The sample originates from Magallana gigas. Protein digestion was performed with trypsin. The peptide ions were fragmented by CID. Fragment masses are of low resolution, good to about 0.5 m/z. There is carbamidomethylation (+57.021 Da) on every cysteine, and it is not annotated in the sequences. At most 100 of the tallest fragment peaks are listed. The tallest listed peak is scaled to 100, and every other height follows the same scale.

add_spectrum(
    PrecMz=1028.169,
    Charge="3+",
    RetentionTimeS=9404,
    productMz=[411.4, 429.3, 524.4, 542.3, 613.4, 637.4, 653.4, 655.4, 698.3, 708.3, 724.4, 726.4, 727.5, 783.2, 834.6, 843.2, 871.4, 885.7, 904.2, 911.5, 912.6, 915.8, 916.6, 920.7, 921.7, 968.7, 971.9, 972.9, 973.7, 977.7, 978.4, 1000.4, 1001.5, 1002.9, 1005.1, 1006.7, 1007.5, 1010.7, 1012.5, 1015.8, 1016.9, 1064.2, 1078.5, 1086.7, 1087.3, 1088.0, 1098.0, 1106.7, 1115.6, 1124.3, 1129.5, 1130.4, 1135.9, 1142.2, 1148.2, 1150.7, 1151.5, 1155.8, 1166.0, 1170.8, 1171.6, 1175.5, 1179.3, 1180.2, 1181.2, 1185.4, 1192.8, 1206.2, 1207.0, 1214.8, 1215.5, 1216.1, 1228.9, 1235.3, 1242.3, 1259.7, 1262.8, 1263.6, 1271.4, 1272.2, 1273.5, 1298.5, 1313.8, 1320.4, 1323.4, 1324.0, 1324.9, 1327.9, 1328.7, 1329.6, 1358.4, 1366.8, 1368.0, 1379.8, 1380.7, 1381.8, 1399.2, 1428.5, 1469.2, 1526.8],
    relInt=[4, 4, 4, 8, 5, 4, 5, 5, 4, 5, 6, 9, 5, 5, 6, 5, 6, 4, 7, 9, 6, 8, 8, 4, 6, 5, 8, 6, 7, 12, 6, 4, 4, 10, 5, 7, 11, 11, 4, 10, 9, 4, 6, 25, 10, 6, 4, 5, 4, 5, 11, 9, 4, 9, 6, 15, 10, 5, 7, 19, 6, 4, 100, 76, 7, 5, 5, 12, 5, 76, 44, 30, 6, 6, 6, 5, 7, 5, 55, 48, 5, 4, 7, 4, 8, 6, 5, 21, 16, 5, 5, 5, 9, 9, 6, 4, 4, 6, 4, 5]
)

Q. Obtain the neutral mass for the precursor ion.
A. 3081.485 Da, where the mass equals 3 times (m/z − 1.00728).

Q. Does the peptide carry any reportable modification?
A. No, none.

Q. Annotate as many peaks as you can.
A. 653.4 [y6] | 724.4 [y7 +A] | 871.4 [y8 +F] | 1000.4 [y9 +E] | 1129.5 [y10 +E] | 1086.7 [y18(2+)] | 1150.7 [y19(2+) +Q] | 1179.3 [y20(2+) +G] | 1214.8 [y21(2+) +A] | 1271.4 [y22(2+) +L] | 1327.9 [y23(2+) +L] | 429.3 [b4] | 542.3 [b5 +L] | 655.4 [b6 +L] | 726.4 [b7 +A] | 911.5 [b9 +GQ] | 977.7 [b17(2+)] | 1106.7 [b19(2+) +EE] | 1215.5 [b21(2+) +FA] | 1366.8 [b24(2+) +SQS] | 637.4 [b6-18] | 1007.5 [b10-17] | 727.5 [b7 iso1] | 912.6 [b9 iso1] | 1130.4 [y10 iso1]

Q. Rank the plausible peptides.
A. LDSLLLAGQINNYCHQIEEFASQSFGK - almost certain, 99%

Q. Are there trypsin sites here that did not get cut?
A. No, none.

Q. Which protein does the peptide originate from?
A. Eukaryotic translation initiation factor 3 subunit H (A0A8W8KLN5), residues 292 to 318 (other genes whose proteins hold it: 3).